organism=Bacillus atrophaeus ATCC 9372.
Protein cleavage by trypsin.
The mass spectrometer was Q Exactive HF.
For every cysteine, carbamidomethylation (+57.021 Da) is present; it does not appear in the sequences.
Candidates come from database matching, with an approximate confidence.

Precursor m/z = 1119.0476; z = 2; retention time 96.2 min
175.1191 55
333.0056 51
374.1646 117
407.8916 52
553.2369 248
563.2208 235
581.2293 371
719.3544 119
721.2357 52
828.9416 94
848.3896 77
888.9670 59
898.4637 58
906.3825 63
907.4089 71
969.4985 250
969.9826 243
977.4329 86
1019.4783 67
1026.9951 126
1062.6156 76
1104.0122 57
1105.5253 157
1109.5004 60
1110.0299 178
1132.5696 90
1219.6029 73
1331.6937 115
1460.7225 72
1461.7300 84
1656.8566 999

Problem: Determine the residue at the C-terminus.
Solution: It is arginine (R).

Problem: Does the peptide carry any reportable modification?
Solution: No, none.

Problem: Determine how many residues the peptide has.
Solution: 19 residues in total.

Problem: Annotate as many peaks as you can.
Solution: 1656.8566: y(13), 581.2293: b(6), 969.4985: y(16)^2, 553.2369: a(6), 563.2208: b(6)-H2O, 1110.0299: precursor-H2O^2, 1105.5253: y(8), 1026.9951: y(17)^2, 719.3544: y(5), 1331.6937: y(10), 828.9416: y(13)^2, 1132.5696: b(11), 977.4329: y(7), 1461.7300: y(11)+i, 848.3896: y(6), 1460.7225: y(11), 1019.4783: b(10), 906.3825: b(9), 888.9670: y(14)-NH3^2, 175.1191: y(1)

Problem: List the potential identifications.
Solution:
- SPDSGHPVELIKEESYFFR	99%

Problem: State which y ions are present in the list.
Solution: y1, y5, y6, y7, y8, y10, y11, y13, y16 and y17.

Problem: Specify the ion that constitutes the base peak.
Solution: The peak at m/z 1656.8566 is the ion y(13), which here means the last 13 residues (PVELIKEESYFFR), charge 1+.

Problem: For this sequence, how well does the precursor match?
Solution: Computed m/z 1119.0473, giving +0.3 ppm error.

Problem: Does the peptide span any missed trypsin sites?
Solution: 1: after K12.